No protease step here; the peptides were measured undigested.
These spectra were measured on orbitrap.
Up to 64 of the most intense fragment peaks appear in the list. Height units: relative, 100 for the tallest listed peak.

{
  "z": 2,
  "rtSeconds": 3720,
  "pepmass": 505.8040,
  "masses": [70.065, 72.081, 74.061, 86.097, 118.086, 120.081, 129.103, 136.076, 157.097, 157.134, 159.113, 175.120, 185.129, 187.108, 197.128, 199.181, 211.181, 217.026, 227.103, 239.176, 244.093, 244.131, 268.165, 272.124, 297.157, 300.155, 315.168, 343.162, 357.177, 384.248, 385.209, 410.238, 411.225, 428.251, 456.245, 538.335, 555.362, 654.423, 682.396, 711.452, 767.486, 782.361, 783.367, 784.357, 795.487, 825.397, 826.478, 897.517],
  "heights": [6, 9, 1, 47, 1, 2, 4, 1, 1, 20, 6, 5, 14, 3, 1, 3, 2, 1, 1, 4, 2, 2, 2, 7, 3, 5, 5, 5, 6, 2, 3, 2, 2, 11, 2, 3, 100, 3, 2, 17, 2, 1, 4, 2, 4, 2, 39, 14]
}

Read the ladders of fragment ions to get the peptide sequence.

The precursor appears at m/z 505.8040 with charge 2+; its neutral mass is 1009.593 Da.

With water plus a proton (19.018) as the starting point, the y ladder from the C-terminus reads:
y1 175.120: +156.102 = R
y 555.362: +380.242 = a gap that this step does not resolve
y 711.452: +156.090 = a gap consistent with R, or G + V
y 826.478: +115.026 = D
y 897.517: +71.039 = A
Gap from the last y ion to MH+: 113.08 = L/I

b series, read from the N-terminus, starting from a proton (1.007):
b2 185.129: +184.122 = a gap consistent with A + L/I
b3 300.155: +115.026 = D
b4 357.177: +57.022 = G
b5 456.245: +99.068 = V

Putting the steps together: LADGV(380.242 Da)R. This is not a full sequence. I and L are not distinguished.

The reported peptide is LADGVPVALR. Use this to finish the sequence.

The gap of 380.242 is PVAL, calculated 380.242.
Peptide mass: 1009.592 Da (calculated).

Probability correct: 99%
Ions assigned: y5 (555.362), immonium L/I (86.097), y8 (826.478), a2 (157.134), y7 (711.452), y9 (897.517), b2 (185.129), a5 (428.251), immonium V (72.081), int. DGV (272.124), b4 (357.177), immonium P (70.065), y1 (175.120), b3 (300.155), int. ADGV (343.162), int. GV-CO (129.103), y5-NH3 (538.335), int. PVA (268.165), int. ADG (244.093), b5 (456.245), int. GV (157.097), int. VP (197.128)